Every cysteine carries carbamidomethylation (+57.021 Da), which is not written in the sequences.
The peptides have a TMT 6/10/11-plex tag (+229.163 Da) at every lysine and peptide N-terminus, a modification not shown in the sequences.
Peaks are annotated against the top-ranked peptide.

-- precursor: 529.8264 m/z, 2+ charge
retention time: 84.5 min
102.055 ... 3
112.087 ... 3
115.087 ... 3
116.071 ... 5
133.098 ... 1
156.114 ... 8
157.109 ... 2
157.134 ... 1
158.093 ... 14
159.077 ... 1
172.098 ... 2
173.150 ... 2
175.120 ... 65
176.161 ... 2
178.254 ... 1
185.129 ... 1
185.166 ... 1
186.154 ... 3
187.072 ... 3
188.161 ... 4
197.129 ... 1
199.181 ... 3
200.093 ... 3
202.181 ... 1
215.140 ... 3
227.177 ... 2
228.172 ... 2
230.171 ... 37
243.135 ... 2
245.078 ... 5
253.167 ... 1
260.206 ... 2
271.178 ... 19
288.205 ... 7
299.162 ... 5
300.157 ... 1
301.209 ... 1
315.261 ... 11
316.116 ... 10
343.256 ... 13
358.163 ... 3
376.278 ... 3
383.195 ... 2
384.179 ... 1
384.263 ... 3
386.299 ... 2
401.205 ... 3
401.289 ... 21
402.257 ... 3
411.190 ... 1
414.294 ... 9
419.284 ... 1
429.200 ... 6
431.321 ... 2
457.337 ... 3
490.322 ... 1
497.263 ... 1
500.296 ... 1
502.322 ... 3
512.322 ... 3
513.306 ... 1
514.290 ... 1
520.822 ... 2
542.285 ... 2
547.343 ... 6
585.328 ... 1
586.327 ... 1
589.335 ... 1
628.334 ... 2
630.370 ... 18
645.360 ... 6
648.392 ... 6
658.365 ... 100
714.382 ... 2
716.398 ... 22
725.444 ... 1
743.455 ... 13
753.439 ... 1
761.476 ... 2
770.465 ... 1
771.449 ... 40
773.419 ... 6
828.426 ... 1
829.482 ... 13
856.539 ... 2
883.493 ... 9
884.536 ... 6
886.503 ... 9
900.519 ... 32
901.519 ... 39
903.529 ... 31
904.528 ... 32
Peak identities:
y1+ +R 175.120
y2+ +L 288.205
y3+ +I 401.289
y5+ +DE 645.360
y6+ +A 716.398
b1+ +L 343.256
b2+ +A 414.294
b4+ +DE 658.365
b5+ +I 771.449
b6+ +L 884.536
y1-H2O+ 157.109
y1-NH3+ 158.093
y2-NH3+ 271.178
y3-NH3+ 384.263
y4-H2O+ 512.322
y4-NH3+ 513.306
y5-NH3+ 628.334
b5-H2O+ 753.439
a1+ 315.261
a2+ 386.299
a4+ 630.370
a5+ 743.455
a6+ 856.539
precursor-H2O++ 520.822
int(AD-CO) 159.077
int(AD) 187.072
int(IL-CO) 199.181
int(EI-CO) 215.140
int(IL) 227.177
int(EI) 243.135
int(DE) 245.078
int(ADE) 316.116
int(DEI) 358.163
int(ADEI) 429.200
Imm-E 102.055
Imm-R-NH3 112.087
cleaved tag 230.171
Candidate: LADEILR
Confidence in the match: highly likely
Modified residues: only the fixed ones; Elemental formula: C44[13C]4H84N11[15N]O14; Monoisotopic mass: 1057.6334 Da; Precursor mass error: +4.5 ppm; Bonds covered: 5 of 6; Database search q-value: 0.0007; From protein: Cell division protein (Dhaf_2994, B8FYU4); Species: Desulfitobacterium hafniense; Precursor neutral mass: 1057.638 Da; Order not fixed by the main ion series: D3-E4

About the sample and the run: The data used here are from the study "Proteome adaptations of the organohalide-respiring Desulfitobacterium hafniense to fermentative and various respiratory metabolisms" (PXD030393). The sample material stems from Desulfitobacterium hafniense DCB-2. Recorded for this sample: strain: DCB-2; material: cells; extract: OFF-Gel peptide fraction; fraction: 01. Protease for the digest: trypsin. Measured on Orbitrap Fusion Lumos (HCD).